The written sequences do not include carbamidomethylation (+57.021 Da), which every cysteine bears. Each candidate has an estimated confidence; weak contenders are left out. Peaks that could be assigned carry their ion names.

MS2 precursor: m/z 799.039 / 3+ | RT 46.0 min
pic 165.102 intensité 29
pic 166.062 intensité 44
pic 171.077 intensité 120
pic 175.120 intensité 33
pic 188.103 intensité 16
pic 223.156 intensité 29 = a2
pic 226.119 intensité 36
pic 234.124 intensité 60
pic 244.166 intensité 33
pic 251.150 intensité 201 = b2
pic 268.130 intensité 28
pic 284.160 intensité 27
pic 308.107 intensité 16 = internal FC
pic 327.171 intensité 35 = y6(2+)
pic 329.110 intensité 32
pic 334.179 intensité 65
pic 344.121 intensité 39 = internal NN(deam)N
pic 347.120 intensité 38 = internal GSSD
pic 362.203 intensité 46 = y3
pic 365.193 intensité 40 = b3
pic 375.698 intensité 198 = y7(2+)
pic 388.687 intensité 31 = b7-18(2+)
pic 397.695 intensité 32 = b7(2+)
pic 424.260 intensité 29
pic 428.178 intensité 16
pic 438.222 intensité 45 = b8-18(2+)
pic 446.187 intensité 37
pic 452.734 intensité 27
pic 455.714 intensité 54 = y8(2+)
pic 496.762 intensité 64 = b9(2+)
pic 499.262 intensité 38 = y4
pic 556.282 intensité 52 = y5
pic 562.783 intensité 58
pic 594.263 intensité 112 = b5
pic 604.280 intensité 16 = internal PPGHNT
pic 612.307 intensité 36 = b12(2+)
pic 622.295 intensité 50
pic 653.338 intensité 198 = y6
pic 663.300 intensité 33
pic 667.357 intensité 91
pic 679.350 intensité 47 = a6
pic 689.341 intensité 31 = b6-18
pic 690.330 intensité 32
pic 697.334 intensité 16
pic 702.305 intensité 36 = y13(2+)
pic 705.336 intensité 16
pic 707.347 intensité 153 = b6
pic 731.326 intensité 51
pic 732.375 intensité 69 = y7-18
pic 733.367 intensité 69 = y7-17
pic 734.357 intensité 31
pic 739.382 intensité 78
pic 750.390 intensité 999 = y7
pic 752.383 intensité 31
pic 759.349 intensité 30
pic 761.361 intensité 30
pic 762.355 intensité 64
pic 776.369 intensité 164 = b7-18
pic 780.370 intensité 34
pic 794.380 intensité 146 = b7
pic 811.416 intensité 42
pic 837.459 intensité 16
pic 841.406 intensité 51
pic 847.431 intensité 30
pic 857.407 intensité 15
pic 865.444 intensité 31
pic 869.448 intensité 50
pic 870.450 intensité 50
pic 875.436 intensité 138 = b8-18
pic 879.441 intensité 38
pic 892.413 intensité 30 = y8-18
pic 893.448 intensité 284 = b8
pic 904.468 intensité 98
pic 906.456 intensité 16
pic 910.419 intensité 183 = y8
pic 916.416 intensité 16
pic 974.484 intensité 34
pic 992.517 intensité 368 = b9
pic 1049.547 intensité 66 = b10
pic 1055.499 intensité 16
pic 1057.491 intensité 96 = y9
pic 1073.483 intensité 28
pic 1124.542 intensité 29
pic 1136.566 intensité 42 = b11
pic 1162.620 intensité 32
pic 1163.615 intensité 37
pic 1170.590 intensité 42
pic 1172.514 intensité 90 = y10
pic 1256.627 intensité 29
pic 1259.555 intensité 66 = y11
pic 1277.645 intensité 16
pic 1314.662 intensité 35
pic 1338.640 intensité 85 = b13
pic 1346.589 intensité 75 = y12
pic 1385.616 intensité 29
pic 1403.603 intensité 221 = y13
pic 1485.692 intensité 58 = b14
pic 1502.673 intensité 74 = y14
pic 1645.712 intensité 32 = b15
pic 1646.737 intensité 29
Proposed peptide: LHNN(deam)NISVVGSSDFCPPGHNTK
Est. probability: 0.50
Close rivals: LHNNN(deam)ISVVGSSDFCPPGHNTK (prob. 0.45)
Positional isomers that this scan does not fully resolve.
Protein: Decorin (DCN, P07585)
Location: 299-320
Measured neutral mass: 2394.095 Da

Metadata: The sample is from Homo sapiens. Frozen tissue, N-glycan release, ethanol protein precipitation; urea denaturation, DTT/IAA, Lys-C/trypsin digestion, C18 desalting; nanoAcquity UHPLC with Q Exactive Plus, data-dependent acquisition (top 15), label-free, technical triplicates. Sample conditions: material: lung tissue; clinical group: adjacent non-malignant lung tissue; method: nanoLC-MS/MS, Q Exactive Plus, data-dependent, label-free. Fragmented by HCD.